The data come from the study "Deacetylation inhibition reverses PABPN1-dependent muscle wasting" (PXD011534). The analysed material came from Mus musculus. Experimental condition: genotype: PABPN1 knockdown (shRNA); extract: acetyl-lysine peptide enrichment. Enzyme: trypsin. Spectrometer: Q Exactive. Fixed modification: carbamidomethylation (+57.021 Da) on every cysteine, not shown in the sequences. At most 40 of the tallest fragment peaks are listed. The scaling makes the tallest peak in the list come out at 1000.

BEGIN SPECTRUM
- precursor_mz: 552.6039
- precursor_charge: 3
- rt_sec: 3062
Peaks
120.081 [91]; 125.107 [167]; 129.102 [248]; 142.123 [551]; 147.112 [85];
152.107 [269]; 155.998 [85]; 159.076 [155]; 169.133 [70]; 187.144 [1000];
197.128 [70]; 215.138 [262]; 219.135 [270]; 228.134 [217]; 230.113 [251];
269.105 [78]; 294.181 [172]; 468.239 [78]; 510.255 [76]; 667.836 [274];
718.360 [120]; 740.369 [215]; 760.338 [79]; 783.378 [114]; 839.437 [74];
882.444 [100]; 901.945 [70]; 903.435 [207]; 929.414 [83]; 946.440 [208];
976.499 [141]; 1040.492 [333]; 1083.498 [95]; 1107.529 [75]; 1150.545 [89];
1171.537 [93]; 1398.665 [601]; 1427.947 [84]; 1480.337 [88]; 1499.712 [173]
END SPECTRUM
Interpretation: no confident match